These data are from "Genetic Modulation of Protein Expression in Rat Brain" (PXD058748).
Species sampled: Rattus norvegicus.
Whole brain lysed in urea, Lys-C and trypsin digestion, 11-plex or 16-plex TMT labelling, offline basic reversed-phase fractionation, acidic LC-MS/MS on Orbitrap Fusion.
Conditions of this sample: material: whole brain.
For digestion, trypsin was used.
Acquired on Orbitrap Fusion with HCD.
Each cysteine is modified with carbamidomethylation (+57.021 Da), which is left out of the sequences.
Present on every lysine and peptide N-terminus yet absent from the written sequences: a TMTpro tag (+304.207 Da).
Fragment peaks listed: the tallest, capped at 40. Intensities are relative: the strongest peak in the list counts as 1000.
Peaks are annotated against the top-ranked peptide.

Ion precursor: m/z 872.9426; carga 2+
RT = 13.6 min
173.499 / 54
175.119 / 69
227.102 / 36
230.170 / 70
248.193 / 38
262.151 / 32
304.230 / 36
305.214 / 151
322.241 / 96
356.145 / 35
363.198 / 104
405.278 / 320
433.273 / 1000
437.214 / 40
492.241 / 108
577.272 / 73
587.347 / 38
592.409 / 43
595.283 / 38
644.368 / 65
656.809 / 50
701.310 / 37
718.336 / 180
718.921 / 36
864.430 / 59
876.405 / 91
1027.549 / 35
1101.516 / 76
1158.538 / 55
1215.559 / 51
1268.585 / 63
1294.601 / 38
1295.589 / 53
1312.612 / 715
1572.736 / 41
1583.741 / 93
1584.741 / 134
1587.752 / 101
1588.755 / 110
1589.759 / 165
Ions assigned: 175.119 y1 +R | 262.151 y2 +S | 363.198 y3 +T | 492.241 y4 +E | 718.336 y6 +PE | 876.405 y8 +GT | 1101.516 y10 +PQ | 1158.538 y11 +G | 1215.559 y12 +G | 1312.612 y13 +P | 656.809 y13++ | 433.273 b1 +Q | 587.347 b3 +PG | 644.368 b4 +G | 1027.549 b8 | 701.310 y6-NH3 | 1294.601 y13-H2O | 1295.589 y13-NH3 | 405.278 a1 | 864.430 parent-NH3++ | 227.102 internal-PE | 356.145 internal-PEE | 437.214 internal-PGGPQ | 305.214 cleaved tag
Candidate: QPGGPQGTPEETSR - 99%
Modifications: only the fixed ones
Elemental formula: C66[13C]7H118N20[15N]2O27
Calculated monoisotopic mass: 1743.8712 Da
Error: -0.3 ppm
Intensity explained: 74%
Cleavages seen: 10 of 13
Observed mass: 1743.871 Da
Order not fixed by the main ion series: P5-Q6, G7-T8, P9-E10